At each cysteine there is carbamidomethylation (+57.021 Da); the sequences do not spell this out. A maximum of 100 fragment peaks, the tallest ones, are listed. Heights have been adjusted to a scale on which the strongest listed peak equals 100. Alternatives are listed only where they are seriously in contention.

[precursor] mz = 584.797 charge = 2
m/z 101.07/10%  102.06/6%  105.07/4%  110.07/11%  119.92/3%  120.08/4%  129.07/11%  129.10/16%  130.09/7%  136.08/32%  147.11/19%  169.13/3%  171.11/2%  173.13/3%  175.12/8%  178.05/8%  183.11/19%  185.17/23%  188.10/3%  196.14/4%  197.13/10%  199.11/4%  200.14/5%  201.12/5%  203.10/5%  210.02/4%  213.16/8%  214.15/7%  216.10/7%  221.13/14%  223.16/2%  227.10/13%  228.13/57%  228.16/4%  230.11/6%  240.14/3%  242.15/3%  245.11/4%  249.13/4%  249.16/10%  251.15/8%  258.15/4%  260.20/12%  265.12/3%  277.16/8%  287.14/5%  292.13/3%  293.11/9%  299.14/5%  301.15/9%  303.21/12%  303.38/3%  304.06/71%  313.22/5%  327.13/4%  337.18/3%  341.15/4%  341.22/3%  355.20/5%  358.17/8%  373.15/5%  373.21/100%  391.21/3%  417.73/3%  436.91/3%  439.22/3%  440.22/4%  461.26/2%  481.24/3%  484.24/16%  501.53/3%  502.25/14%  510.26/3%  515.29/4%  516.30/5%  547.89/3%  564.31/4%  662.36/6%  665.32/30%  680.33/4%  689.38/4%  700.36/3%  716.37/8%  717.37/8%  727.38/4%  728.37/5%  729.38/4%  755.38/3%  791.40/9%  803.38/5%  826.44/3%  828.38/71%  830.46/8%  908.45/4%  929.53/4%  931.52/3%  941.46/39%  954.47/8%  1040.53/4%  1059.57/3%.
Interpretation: GAVIYYEPEK
Conf.: confident
Modifications: none; Elemental formula: C55H81N11O17; Calculated monoisotopic mass: 1167.5812 Da; Share of listed intensity explained: 56%; Neutral mass: 1167.579 Da; Stretches of unproven order: G1-A2, P8-E9
Labelled peaks: 373.21 -> y3, 828.38 -> y6, 228.13 -> b3, 941.46 -> y7, 136.08 -> Y immonium, 665.32 -> y5, 185.17 -> VI-CO internal, 147.11 -> y1, 129.10 -> y1-H2O, 484.24 -> y4-H2O, 502.25 -> y4, 227.10 -> EP internal, 129.07 -> b2, 249.16 -> IY-CO internal, 101.07 -> a2, 293.11 -> YE internal, 277.16 -> IY internal, 213.16 -> VI internal, 130.09 -> y1-NH3, 102.06 -> E immonium, 355.20 -> y3-H2O, 299.14 -> YY-CO internal, 313.22 -> a4, 200.14 -> a3, 440.22 -> IYY internal, 327.13 -> YY internal, 1040.53 -> y8, 199.11 -> EP-CO internal, 258.15 -> y2-H2O, 341.22 -> b4, 265.12 -> YE-CO internal, 171.11 -> AV internal

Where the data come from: Peptides were generated by digestion with trypsin. The measurements used Q Exactive as the mass spectrometer and HCD for fragmentation.